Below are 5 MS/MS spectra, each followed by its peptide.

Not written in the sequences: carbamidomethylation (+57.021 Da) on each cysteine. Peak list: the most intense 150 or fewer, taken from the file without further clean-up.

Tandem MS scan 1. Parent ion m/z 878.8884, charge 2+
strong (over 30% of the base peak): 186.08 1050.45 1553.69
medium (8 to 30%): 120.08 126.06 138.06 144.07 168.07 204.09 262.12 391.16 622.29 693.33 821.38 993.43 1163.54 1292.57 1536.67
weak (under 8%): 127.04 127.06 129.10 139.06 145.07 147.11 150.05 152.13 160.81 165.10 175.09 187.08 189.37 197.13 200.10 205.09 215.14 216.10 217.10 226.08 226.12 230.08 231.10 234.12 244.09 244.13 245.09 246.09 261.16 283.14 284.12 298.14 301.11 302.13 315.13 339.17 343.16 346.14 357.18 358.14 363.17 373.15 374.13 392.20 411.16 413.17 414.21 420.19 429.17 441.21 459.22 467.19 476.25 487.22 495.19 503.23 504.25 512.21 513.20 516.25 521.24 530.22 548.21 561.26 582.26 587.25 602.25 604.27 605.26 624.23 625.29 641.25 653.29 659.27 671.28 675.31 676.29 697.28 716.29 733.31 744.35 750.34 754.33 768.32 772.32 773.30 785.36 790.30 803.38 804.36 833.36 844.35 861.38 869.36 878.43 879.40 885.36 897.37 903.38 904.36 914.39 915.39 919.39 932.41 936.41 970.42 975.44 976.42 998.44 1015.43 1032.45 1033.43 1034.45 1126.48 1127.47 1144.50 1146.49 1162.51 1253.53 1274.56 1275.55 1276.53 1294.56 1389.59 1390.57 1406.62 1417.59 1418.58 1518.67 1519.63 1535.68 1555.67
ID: FNEIGGDQAT[Glycan:O-HexNAc1]EMNK
Estimated confidence: very likely
Close rivals: n/a
Calculated monoisotopic mass: 1755.7621 Da
Precursor mass error: +0.1 ppm
Annotated peaks: 120.08 F immonium; 129.10 y_1-18; 138.06 HexNAc fragment oxonium; 139.06 HexNAc fragment oxonium+i; 144.07 HexNAc fragment oxonium; 145.07 HexNAc fragment oxonium+i; 147.11 y_1; 168.07 HexNAc-2H2O oxonium; 186.08 HexNAc-H2O oxonium; 187.08 HexNAc-H2O oxonium+i; 200.10 int(QA); 204.09 HexNAc oxonium; 205.09 HexNAc oxonium+i; 216.10 int(NE-28); 226.08 int(NE-18); 230.08 int(GGD); 231.10 int(TE); 234.12 a_2; 244.09 int(NE); 244.13 y_2-17; 245.09 b_2-17; 246.09 int(MN); 261.16 y_2; 262.12 b_2; 284.12 int(ATE-18); 301.11 int(GDQ); 302.13 int(ATE); 315.13 int(DQA); 339.17 int(NEI-18); 343.16 int(IGGD); 357.18 int(NEI); 358.14 int(GGDQ); 363.17 a_3; 374.13 b_3-17; 391.16 b_3; 476.25 a_4; 487.22 b_4-17; 503.23 y_4-18; 504.25 b_4; 521.24 y_4; 622.29 y_5; 693.33 y_6; 733.31 b_7; 804.36 y_7-17; 821.38 y_7; 844.35 b_8-17; 861.38 b_8; 932.41 b_9; 936.41 y_8; 993.43 y_9; 1032.45 y_10-18; 1033.43 y_10-17; 1050.45 y_10; 1144.50 b_11-18; 1162.51 b_11; 1163.54 y_11; 1274.56 y_12-18; 1292.57 y_12; 1406.62 y_13; 1553.69 Y0

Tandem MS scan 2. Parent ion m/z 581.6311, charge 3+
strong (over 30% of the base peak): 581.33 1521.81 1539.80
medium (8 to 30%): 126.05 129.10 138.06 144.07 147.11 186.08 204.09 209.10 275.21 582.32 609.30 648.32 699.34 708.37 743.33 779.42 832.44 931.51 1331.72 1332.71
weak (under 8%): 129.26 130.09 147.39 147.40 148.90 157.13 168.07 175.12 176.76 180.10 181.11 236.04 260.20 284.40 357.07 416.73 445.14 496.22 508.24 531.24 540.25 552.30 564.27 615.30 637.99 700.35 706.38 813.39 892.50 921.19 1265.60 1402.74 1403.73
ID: HAT[Glycan:O-HexNAc1]EGIVAIEEDKK
Estimated confidence: very likely
Close rivals: n/a
Calculated monoisotopic mass: 1741.8734 Da
Precursor mass error: -1.1 ppm
Annotated peaks: 129.10 y_1-18; 130.09 y_1-17; 138.06 HexNAc fragment oxonium; 144.07 HexNAc fragment oxonium; 147.11 y_1; 168.07 HexNAc-2H2O oxonium; 181.11 a_2; 186.08 HexNAc-H2O oxonium; 204.09 HexNAc oxonium; 209.10 b_2; 275.21 y_2; 416.73 y_7^2; 496.22 b_5; 609.30 b_6; 648.32 y_5; 708.37 b_7; 779.42 b_8; 832.44 y_7; 892.50 b_9; 931.51 y_8; 1265.60 b_12; 1331.72 y_12; 1402.74 y_13; 1539.80 Y0

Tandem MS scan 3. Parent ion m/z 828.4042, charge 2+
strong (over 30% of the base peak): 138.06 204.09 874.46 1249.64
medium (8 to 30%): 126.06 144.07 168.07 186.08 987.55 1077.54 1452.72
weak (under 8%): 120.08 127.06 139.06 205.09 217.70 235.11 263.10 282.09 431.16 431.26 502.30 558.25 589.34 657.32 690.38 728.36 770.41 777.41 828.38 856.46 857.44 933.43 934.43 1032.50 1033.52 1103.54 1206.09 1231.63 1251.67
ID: FDIPSTSANVAK plus O-linked sugar of composition HexNAc2 (+406.159 Da), site not determined
Estimated confidence: very likely
Close rivals: n/a
Annotated peaks: 138.06 HexNAc fragment oxonium; 139.06 HexNAc fragment oxonium+i; 144.07 HexNAc fragment oxonium; 168.07 HexNAc-2H2O oxonium; 186.08 HexNAc-H2O oxonium; 204.09 HexNAc oxonium; 205.09 HexNAc oxonium+i; 263.10 b_2; 431.26 y_4; 558.25 int(PSTSAN); 589.34 y_6; 690.38 y_7; 777.41 y_8; 856.46 y_9-18; 857.44 y_9-17; 874.46 y_9; 933.43 b_9; 934.43 b_9+i; 987.55 y_10; 1032.50 b_10; 1103.54 b_11; 1249.64 Y0; 1452.72 Y1

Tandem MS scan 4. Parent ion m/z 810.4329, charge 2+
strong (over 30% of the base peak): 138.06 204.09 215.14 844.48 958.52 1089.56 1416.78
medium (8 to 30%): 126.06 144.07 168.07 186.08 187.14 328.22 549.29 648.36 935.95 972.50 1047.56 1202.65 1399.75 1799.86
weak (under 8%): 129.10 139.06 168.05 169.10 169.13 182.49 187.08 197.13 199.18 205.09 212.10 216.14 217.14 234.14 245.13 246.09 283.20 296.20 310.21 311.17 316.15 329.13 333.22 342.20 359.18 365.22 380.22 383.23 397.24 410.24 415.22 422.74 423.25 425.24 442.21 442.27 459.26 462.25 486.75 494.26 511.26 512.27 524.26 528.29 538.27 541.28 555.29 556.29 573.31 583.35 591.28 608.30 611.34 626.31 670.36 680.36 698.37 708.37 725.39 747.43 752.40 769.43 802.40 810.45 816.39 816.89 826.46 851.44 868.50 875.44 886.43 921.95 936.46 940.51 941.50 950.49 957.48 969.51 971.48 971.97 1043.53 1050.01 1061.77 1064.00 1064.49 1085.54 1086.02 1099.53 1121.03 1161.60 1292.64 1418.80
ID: TLLMNPVVSEVSK, carrying O-linked sugar of composition HexNAc1 (+203.079 Da) at an undetermined site
Estimated confidence: very likely
Close rivals: n/a
Annotated peaks: 129.10 y_1-18; 138.06 HexNAc fragment oxonium; 139.06 HexNAc fragment oxonium+i; 144.07 HexNAc fragment oxonium; 168.07 HexNAc-2H2O oxonium; 186.08 HexNAc-H2O oxonium; 187.08 HexNAc-H2O oxonium+i; 187.14 a_2; 197.13 b_2-18; 204.09 HexNAc oxonium; 205.09 HexNAc oxonium+i; 212.10 int(NP); 215.14 b_2; 216.14 b_2+i; 217.14 int(LM-28); 234.14 y_2; 245.13 int(LM); 246.09 int(MN); 296.20 int(PVV); 311.17 int(NPV); 316.15 int(VSE); 328.22 b_3; 333.22 y_3; 359.18 int(LMN); 383.23 int(PVVS); 410.24 int(NPVV); 415.22 int(VVSE); 459.26 b_4; 462.25 y_4; 512.27 int(PVVSE); 549.29 y_5; 555.29 b_5-18; 573.31 b_5; 611.34 int(PVVSEV); 648.36 y_6; 670.36 b_6; 747.43 y_7; 752.40 b_7-17; 769.43 b_7; 826.46 y_8-18; 844.48 y_8; 868.50 b_8; 940.51 y_9-18; 941.50 y_9-17; 958.52 y_9; 1089.56 y_10; 1202.65 y_11; 1416.78 Y0

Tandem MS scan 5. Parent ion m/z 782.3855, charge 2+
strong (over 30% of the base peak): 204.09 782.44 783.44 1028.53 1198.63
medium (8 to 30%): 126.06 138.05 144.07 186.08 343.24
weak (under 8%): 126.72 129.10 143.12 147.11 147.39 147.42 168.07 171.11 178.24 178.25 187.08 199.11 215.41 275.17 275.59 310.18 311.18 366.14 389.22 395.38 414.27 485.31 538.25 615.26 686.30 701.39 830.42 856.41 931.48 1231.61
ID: AVPTETDAAPVK plus O-linked sugar of composition HexNAc1Hex1 (+365.132 Da), site not determined
Estimated confidence: very likely
Close rivals: n/a
Annotated peaks: 129.10 y_1-18; 138.05 HexNAc fragment oxonium; 143.12 a_2; 144.07 HexNAc fragment oxonium; 147.11 y_1; 168.07 HexNAc-2H2O oxonium; 171.11 b_2; 186.08 HexNAc-H2O oxonium; 187.08 HexNAc-H2O oxonium+i; 199.11 int(PT); 204.09 HexNAc oxonium; 343.24 y_3; 366.14 HexHexNAc oxonium; 414.27 y_4; 485.31 y_5; 701.39 y_7; 830.42 y_8; 856.41 b_9; 931.48 y_9; 1028.53 y_10; 1198.63 Y0

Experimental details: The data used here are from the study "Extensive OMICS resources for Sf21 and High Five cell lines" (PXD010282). Species listed for the study: Spodoptera frugiperda and Trichoplusia ni. Proteins were subjected to digestion with trypsin. The software merged each recognised isotope cluster into one peak at charge 1.